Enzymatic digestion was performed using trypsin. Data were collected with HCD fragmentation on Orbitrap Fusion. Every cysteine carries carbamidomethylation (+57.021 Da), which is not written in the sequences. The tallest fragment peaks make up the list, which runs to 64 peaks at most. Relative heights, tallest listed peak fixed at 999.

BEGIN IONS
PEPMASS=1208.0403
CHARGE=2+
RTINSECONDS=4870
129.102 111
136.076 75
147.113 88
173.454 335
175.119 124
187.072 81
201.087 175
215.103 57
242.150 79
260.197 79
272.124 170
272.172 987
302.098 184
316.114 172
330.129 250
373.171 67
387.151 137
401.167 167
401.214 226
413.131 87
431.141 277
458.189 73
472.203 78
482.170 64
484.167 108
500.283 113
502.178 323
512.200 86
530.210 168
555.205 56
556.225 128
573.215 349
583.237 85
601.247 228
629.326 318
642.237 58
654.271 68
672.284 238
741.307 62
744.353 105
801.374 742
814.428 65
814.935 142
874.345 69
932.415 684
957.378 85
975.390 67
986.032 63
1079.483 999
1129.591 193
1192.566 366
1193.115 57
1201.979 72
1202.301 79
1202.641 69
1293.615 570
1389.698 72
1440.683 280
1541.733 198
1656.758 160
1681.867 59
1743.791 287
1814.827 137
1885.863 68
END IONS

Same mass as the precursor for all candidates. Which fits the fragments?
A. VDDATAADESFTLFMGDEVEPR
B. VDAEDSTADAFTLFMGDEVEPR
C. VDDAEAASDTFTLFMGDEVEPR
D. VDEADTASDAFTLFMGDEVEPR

Answer: C
Matched b and y ions: 17 for A, 16 for B, 25 for C and 16 for D.

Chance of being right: 0.99
Labelled peaks:
175.119,y1
272.172,y2
401.214,y3
500.283,y4
629.326,y5
744.353,y6
801.374,y7
932.415,y8
1079.483,y9
1192.566,y10
1293.615,y11
1440.683,y12
1541.733,y13
1656.758,y14
1743.791,y15
1814.827,y16
1885.863,y17
215.103,b2
330.129,b3
401.167,b4
530.210,b5
601.247,b6
672.284,b7
874.345,b9
975.390,b10
512.200,b5-H2O
583.237,b6-H2O
654.271,b7-H2O
741.307,b8-H2O
957.378,b10-H2O
373.171,a4
187.072,DA internal
201.087,AE internal
272.124,AEA internal
302.098,DDA internal
316.114,DAE internal
387.151,DAEA internal
431.141,DDAE internal